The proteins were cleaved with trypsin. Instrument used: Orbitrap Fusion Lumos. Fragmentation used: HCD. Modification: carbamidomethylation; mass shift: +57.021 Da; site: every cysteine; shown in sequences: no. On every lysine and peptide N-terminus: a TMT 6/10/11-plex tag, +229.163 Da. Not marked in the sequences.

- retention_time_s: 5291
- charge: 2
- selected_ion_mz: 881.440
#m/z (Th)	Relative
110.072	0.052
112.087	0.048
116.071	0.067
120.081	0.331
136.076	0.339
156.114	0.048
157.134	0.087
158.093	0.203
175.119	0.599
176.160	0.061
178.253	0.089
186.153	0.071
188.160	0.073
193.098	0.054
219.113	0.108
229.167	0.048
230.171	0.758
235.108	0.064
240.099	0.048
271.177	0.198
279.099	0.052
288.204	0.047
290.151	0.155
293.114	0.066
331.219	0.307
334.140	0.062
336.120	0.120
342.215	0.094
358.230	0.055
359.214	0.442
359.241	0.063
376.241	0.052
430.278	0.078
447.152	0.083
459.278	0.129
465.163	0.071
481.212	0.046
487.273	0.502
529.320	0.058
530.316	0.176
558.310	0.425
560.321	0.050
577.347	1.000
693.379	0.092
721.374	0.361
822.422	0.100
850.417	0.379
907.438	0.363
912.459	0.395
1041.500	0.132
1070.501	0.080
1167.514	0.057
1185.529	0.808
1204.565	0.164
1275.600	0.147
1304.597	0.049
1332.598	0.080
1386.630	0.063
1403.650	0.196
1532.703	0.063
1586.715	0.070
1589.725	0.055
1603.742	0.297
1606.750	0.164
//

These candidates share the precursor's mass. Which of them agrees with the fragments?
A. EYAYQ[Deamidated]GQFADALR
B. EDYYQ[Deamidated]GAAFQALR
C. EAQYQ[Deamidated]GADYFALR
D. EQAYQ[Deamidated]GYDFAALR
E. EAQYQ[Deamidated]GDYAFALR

D.

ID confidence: near certain
Matched peaks: {"112.087": "immonium R-NH3", "120.081": "immonium F", "136.076": "immonium Y", "158.093": "y1-NH3", "175.119": "y1", "219.113": "internal-FA", "230.171": "cleaved tag", "235.108": "internal-AY", "271.177": "y2-NH3", "279.099": "internal-YD", "288.204": "y2", "290.151": "internal-FAA", "293.114": "internal-YQ[Deamidated]", "331.219": "a1", "334.140": "internal-DFA", "336.120": "internal-GYD", "342.215": "y3-NH3", "359.214": "b1", "359.241": "y3", "430.278": "y4", "459.278": "a2", "465.163": "internal-Q[Deamidated]GYD", "487.273": "b2", "530.316": "a3", "558.310": "b3", "560.321": "y5-NH3", "577.347": "y5", "693.379": "a4", "721.374": "b4", "822.422": "a5", "850.417": "b5", "907.438": "b6", "912.459": "y8", "1041.500": "y9", "1070.501": "b7", "1167.514": "b8-H2O", "1185.529": "b8", "1204.565": "y10", "1275.600": "y11", "1304.597": "a9", "1332.598": "b9"}